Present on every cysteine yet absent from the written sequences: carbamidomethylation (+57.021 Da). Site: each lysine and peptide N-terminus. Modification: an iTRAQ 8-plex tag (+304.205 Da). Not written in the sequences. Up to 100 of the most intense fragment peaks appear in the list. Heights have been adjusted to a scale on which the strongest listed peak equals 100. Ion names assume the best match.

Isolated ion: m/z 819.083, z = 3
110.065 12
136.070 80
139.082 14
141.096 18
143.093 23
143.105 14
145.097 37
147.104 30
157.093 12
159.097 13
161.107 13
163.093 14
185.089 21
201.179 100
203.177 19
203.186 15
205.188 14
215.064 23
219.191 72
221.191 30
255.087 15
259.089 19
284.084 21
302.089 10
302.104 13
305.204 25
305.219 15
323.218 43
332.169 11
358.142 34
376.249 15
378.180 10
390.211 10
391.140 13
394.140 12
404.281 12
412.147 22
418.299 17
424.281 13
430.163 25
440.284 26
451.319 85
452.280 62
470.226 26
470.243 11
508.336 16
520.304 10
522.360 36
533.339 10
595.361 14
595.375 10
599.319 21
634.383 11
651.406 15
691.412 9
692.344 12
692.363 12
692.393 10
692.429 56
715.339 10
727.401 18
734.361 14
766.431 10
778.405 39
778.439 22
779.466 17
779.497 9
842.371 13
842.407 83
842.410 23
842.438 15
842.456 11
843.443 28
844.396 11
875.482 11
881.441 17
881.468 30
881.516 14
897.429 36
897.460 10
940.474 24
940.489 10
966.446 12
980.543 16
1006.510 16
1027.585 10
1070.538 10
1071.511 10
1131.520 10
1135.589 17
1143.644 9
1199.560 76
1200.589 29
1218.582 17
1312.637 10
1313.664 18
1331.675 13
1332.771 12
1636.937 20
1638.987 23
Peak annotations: 451.32 -> y(1) | 522.36 -> y(2) | 651.41 -> y(3) | 766.43 -> y(4) | 881.44 -> y(5) | 980.54 -> y(6) | 452.28 -> b(1) | 599.32 -> b(2) | 842.41 -> b(4) | 1199.56 -> b(7) | 1312.64 -> b(8) | 634.38 -> y(3)-NH3 | 778.41 -> b(4)-CH4SO | 1006.51 -> b(6)-CH4SO | 424.28 -> a(1)
Peptide: FM[Oxidation]QDPMEIYVDDEAK
ID confidence: almost certain, 99%
PTMs: oxidation on M2; Elemental formula: C94[13C]14H167N23[15N]2O35S2; Bonds covered: 11 of 14; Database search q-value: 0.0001; Order not shown by the fragments: Q3-D4, P5-E7

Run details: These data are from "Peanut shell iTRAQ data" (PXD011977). Sample species: Arachis hypogaea. Recorded for this sample: run type: fraction series; material: shell; extract: high-pH reversed-phase peptide fraction; itraq channels: mixed treatment conditions. The enzyme used for digestion was trypsin. The measurements were made on TripleTOF 5600.